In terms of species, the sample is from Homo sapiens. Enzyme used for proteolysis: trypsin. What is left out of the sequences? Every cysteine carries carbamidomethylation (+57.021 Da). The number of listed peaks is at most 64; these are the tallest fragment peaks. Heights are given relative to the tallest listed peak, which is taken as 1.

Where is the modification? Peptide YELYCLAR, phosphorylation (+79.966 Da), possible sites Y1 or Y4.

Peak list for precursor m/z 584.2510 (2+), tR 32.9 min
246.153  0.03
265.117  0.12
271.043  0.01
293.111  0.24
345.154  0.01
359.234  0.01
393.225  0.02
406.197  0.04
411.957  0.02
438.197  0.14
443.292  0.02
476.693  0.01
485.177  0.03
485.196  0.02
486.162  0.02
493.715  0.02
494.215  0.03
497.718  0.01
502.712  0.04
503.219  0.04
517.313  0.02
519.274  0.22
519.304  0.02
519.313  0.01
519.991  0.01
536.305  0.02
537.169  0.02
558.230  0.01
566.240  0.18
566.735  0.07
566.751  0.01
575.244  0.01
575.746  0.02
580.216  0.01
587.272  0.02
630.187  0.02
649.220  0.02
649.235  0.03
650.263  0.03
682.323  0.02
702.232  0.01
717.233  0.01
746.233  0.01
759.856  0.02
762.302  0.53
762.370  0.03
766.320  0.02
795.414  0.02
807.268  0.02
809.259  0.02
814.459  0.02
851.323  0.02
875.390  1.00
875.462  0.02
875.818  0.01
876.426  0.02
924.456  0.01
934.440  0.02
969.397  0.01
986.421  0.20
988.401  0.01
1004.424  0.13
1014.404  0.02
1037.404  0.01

The answer is Y4, corresponding to YELY[Phospho]CLAR. ion(s): b2 at 293.111, y5 at 762.302 and y6 at 875.390 | fits: Y4 | does not fit: Y1.

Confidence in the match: 99%
Annotated peaks: y2 246.153, a2 265.117, b2 293.111, y3 359.234, b3 406.197, y6++ 438.197, int(ELY[Phospho]) 486.162, y7-H2O++ 493.715, y7++ 502.712, y4 519.274, precursor-H2O++ 575.244, precursor-NH3++ 575.746, b4 649.220, y5 762.302, b5 809.259, y6 875.390, y7-H2O 986.421, y7 1004.424